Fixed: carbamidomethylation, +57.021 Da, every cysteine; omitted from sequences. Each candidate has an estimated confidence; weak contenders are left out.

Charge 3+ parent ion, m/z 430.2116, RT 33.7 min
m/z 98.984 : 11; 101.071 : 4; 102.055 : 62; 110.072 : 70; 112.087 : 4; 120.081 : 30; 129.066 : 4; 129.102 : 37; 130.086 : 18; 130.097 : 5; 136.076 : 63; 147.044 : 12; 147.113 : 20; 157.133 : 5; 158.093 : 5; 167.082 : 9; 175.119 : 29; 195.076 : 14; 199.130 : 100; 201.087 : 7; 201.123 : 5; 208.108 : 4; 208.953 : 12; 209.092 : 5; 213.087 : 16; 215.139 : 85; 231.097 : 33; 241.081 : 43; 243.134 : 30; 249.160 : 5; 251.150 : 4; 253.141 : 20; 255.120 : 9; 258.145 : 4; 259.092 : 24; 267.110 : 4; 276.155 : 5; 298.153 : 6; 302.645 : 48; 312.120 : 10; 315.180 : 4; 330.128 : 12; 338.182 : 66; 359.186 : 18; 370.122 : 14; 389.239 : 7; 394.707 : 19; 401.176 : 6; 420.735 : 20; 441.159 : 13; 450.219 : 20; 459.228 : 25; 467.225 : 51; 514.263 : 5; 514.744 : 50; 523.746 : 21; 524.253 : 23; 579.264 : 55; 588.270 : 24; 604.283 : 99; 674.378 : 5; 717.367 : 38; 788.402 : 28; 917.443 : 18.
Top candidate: LEEEALHEYR [secure]
PTMs: none | Molecular formula: C56H85N15O20 | Mass error: +2.7 ppm | Source protein: Ankyrin repeat domain-containing protein 11 (ANKRD11, Q6UB99) | Organism: Homo sapiens | Neutral mass: 1287.613 Da | Order taken from the database: none
Peak labels: 604.283 = y(4)+; 215.139 = a(2)+; 110.072 = immonium H; 338.182 = y(2)+; 136.076 = immonium Y; 102.055 = immonium E; 579.264 = y(9)-H2O++; 467.225 = y(3)+; 514.744 = y(8)-H2O++; 302.645 = y(4)++; 241.081 = int. EE-H2O; 717.367 = y(5)+; 231.097 = int. EE-CO; 243.134 = b(2)+; 175.119 = y(1)+; 788.402 = y(6)+; 459.228 = y(7)++; 259.092 = int. EE; 588.270 = y(9)++; 524.253 = y(8)++ iso1; 523.746 = y(8)++; 450.219 = y(7)-H2O++; 394.707 = y(6)++; 359.186 = y(5)++; 917.443 = y(7)+; 330.128 = int. EEA; 312.120 = int. EEA-H2O; 201.087 = int. EA; 158.093 = y(1)-NH3+; 267.110 = int. HE; 112.087 = immonium R-NH3; 251.150 = int. LH

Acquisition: Sample species: Homo sapiens. Experimental condition: strain: LoVo. Cleavage enzyme: trypsin. Fragmentation type: HCD.